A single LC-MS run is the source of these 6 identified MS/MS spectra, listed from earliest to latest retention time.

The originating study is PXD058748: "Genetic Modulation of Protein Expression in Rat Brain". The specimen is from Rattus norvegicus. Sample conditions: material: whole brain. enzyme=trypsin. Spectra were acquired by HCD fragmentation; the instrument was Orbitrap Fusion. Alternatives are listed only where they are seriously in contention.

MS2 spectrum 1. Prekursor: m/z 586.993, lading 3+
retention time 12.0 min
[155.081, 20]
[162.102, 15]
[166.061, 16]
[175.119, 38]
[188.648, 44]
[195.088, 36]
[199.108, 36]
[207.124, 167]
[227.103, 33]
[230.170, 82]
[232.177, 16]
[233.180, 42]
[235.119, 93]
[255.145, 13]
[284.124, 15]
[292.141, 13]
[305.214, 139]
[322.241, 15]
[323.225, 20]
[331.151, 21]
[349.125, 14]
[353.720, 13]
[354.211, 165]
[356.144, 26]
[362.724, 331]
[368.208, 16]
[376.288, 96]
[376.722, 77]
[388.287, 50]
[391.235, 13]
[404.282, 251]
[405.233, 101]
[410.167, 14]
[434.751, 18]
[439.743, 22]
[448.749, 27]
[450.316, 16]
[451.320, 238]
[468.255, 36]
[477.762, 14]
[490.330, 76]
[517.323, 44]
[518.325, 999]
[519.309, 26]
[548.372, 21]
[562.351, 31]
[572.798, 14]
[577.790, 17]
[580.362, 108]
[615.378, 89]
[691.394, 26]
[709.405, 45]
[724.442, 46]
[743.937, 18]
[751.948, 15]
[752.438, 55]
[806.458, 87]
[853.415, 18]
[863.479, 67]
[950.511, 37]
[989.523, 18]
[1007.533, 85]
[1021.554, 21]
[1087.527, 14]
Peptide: (tmtpro)-VNPHGSGPEEK(tmtpro)
Match confidence: confident, 99%
Molecular formula: C64[13C]14H125N17[15N]4O24
Share of listed intensity explained: 73%
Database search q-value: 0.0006
Order taken from the database: none
Assignments:
155.081	internal GP
195.088	internal HG
199.108	internal PE-CO
207.124	internal PH-CO
227.103	internal PE
235.119	internal PH
284.124	internal GPE
292.141	internal PHG
305.214	cleaved tag
356.144	internal PEE
368.208	b4-NH3++
376.288	a1
376.722	b4++
404.282	b1
405.233	b5++
439.743	b6-H2O++
448.749	b6++
451.320	y1
468.255	b7-H2O++
490.330	a2
518.325	b2
562.351	y2-H2O
572.798	y8++
580.362	y2
615.378	b3
691.394	y3-H2O
709.405	y3
724.442	a4
752.438	b4
806.458	y4
863.479	y5
950.511	y6
989.523	y7-H2O
1007.533	y7

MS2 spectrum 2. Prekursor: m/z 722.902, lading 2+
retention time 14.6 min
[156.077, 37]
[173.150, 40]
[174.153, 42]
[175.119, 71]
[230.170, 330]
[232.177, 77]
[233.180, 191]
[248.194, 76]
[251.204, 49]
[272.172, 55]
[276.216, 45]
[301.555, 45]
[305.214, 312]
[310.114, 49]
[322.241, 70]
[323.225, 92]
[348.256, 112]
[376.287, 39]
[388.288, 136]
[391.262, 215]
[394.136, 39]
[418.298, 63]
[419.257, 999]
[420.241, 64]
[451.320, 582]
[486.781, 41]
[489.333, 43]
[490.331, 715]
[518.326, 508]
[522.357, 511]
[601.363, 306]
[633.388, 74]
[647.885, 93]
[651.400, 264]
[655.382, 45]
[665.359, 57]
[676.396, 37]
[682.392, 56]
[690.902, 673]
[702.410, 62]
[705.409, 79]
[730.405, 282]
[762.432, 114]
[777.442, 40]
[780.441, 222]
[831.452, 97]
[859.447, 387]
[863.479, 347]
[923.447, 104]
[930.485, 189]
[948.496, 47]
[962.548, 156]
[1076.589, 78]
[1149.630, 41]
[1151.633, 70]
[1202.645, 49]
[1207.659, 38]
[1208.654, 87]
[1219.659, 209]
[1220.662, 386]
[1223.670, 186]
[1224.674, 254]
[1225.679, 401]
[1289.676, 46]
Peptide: (tmtpro)-NVM(ox)EEAK(tmtpro)
Match confidence: confident, 99%
Molecular formula: C49[13C]14H107N11[15N]4O20S
Share of listed intensity explained: 63%
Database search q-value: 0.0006
Order taken from the database: none
Assignments:
305.214	cleaved tag
391.262	a1
419.257	b1
451.320	y1
490.331	a2
518.326	b2
522.357	y2
601.363	b3-CH4SO
633.388	y3-H2O
651.400	y3
665.359	b3
690.902	parent-CH4SO++
730.405	b4-CH4SO
762.432	y4-H2O
780.441	y4
859.447	b5-CH4SO
863.479	y5-CH4SO
923.447	b5
930.485	b6-CH4SO
962.548	y6-CH4SO

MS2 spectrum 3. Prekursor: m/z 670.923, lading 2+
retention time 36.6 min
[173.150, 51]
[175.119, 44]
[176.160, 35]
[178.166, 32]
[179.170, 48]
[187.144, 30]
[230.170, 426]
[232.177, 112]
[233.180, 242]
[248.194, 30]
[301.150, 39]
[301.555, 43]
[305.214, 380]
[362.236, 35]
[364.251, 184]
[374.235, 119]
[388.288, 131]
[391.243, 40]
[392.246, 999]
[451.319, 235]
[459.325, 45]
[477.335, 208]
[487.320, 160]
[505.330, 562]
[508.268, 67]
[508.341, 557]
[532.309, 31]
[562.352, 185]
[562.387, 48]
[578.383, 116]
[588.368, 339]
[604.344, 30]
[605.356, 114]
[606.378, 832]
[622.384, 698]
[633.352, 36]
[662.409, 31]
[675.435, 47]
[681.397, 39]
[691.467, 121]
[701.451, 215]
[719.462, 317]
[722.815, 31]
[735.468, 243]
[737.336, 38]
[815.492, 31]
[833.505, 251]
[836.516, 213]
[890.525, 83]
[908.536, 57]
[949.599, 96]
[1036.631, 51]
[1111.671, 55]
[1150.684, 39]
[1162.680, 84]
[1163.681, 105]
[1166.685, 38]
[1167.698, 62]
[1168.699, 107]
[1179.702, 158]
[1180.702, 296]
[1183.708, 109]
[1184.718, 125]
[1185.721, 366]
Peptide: (tmtpro)-SLTINGK(tmtpro)
Match confidence: confident, 99%
Molecular formula: C47[13C]14H107N11[15N]4O17
Share of listed intensity explained: 65%
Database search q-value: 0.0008
Order taken from the database: none
Assignments:
305.214	cleaved tag
364.251	a1
392.246	b1
451.319	y1
477.335	a2
487.320	b2-H2O
505.330	b2
508.341	y2
578.383	a3
588.368	b3-H2O
605.356	y3-NH3
606.378	b3
622.384	y3
662.409	parent-NH3++
691.467	a4
701.451	b4-H2O
719.462	b4
735.468	y4
815.492	b5-H2O
833.505	b5
836.516	y5
890.525	b6
949.599	y6

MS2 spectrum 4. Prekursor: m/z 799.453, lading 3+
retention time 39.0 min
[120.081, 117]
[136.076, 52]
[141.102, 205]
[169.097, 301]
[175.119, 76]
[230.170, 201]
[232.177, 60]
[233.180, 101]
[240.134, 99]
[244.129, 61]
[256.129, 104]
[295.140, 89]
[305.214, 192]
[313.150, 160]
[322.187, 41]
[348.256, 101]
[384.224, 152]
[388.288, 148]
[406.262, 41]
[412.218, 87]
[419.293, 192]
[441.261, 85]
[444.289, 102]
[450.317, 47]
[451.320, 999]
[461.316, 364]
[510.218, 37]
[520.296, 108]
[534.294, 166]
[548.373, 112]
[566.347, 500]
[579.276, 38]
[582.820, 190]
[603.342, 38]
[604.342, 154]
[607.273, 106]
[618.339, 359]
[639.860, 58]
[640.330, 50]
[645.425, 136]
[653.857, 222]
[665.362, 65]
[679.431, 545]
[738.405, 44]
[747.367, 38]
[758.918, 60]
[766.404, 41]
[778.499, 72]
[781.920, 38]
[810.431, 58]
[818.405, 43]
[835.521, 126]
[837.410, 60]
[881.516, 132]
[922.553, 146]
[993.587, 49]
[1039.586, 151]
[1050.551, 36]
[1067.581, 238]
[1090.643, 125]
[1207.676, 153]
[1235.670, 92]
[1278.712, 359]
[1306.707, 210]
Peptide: (tmtpro)-RPPPEGEPAAPASGVLDK(tmtpro)
Match confidence: confident, 99%
Molecular formula: C94[13C]14H176N24[15N]4O32
Share of listed intensity explained: 71%
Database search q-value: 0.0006
Order taken from the database: P2-E5, G6-E7
Assignments:
141.102	internal PA-CO
169.097	internal PA
240.134	internal PAA
244.129	internal SGV
256.129	internal PAS
305.214	cleaved tag
313.150	internal PASG
412.218	internal PASGV
441.261	b5++
451.320	y1
461.316	b1
510.218	internal PPEGE
534.294	b7++
566.347	y2
582.820	b8++
607.273	internal PPPEGE
618.339	b9++
653.857	b10++
679.431	y3
778.499	y4
835.521	y5
881.516	b5
922.553	y6
993.587	y7
1039.586	a7
1050.551	b7-NH3
1067.581	b7
1090.643	y8
1207.676	a9
1235.670	b9
1278.712	a10
1306.707	b10

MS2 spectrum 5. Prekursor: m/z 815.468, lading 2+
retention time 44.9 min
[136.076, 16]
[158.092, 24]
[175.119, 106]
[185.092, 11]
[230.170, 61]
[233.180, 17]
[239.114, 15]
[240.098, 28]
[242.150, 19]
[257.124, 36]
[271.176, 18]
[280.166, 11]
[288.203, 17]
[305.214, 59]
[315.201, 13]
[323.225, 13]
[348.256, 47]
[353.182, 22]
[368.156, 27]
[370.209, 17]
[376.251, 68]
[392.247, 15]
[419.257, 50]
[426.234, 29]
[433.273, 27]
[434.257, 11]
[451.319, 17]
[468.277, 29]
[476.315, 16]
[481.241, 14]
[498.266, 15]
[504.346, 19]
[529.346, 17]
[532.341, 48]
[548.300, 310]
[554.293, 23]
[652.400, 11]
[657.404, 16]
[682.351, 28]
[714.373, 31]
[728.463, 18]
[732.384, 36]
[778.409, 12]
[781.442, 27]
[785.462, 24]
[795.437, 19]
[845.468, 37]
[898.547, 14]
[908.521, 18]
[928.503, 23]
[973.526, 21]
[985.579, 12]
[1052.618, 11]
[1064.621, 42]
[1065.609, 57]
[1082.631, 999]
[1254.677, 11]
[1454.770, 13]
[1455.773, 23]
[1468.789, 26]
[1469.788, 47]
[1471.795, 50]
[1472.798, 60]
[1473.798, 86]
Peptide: (tmtpro)-AGDPSLQQQLLR
Match confidence: confident, 99%
Molecular formula: C64[13C]7H121N19[15N]2O22
Share of listed intensity explained: 71%
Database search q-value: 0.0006
Order taken from the database: Q9-L10
Assignments:
158.092	y1-NH3
175.119	y1
185.092	internal PS
242.150	internal LQ
257.124	internal QQ
271.176	y2-NH3
288.203	y2
305.214	cleaved tag
348.256	a1
370.209	internal LQQ
376.251	b1
426.234	internal PSLQ
433.273	b2
498.266	internal LQQQ
529.346	y4
548.300	b3
554.293	internal PSLQQ
657.404	y5
682.351	internal PSLQQQ
714.373	b5-H2O
732.384	b5
785.462	y6
845.468	b6
898.547	y7
973.526	b7
985.579	y8
1064.621	y9-H2O
1065.609	y9-NH3
1082.631	y9
1254.677	y11

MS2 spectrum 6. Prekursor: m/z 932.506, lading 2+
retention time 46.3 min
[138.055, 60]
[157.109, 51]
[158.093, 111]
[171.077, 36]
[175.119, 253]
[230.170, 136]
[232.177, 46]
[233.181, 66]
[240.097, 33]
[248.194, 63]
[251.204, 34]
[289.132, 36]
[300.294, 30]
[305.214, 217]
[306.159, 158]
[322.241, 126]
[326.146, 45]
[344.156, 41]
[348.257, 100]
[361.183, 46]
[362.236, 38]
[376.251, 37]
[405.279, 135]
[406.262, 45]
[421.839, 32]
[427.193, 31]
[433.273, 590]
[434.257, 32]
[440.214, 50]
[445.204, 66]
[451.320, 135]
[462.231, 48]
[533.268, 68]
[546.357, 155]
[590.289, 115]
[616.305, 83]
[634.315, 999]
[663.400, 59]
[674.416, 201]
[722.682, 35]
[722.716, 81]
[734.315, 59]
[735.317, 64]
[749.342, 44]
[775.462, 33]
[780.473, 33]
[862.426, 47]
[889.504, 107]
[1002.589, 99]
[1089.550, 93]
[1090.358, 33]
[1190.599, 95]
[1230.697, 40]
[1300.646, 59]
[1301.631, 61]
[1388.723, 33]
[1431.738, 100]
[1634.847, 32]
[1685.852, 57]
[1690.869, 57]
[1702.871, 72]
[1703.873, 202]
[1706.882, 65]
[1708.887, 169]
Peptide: (tmtpro)-QLQTGGIIDTATGER
Match confidence: confident, 99%
Molecular formula: C72[13C]7H135N21[15N]2O28
Share of listed intensity explained: 60%
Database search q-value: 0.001
Order taken from the database: G13-E14
Assignments:
157.109	y1-H2O
158.093	y1-NH3
175.119	y1
305.214	cleaved tag
344.156	y3-NH3
361.183	y3
405.279	a1
433.273	b1
445.204	y4-NH3
462.231	y4
533.268	y5
546.357	b2
616.305	y6-H2O
634.315	y6
674.416	b3
749.342	y7
775.462	b4
862.426	y8
889.504	b6
1002.589	b7
1089.550	y11
1190.599	y12
1230.697	b9
1300.646	y13-H2O
1301.631	y13-NH3
1431.738	y14